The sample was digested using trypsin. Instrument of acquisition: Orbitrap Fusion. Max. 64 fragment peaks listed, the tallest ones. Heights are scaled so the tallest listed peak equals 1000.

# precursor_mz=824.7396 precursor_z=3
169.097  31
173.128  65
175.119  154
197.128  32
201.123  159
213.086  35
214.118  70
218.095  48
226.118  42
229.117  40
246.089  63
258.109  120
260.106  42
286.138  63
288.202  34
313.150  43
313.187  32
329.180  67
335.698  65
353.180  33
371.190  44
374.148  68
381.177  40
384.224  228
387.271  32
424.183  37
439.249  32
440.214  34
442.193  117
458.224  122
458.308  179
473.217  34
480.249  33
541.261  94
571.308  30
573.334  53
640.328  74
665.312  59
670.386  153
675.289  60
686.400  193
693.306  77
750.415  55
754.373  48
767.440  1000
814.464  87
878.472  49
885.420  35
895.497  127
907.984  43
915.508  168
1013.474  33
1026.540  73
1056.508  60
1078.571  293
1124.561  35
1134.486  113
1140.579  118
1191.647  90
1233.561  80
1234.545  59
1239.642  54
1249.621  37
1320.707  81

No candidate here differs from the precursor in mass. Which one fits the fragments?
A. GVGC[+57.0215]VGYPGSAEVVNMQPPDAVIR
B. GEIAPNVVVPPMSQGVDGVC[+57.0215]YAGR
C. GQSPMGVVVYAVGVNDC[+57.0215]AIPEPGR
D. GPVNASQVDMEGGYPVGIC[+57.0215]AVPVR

A (GVGC[+57.0215]VGYPGSAEVVNMQPPDAVIR).

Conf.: confident, 99%
Peak labels:
175.119: y1
213.086: int PD
214.118: b3
218.095: int NM-28
226.118: int QP
229.117: int EV
246.089: int NM
260.106: int C[+57.0215]V
286.138: int DAV
288.202: y2
313.150: int PGSA
313.187: int VVN
335.698: y6(2+)
374.148: b4
381.177: int PPDA
384.224: y7(2+)
387.271: y3
439.249: y8-18(2+)
442.193: int PGSAE
458.308: y4
473.217: b5
541.261: int PGSAEV
573.334: y5
670.386: y6
675.289: b7-18
693.306: b7
750.415: y7-17
767.440: y7
878.472: y8-17
895.497: y8
1026.540: y9
1134.486: b12
1140.579: y10
1233.561: b13
1239.642: y11
1320.707: y12-18
Likely interfering peptide: SLQEIYTQPAMLVR/2 at m/z 824.94, with b2 201.123, b3 329.180, b4 458.224, b5 571.308, y6 686.400, y7 814.464, y8 915.508, y9 1078.571, y10 1191.647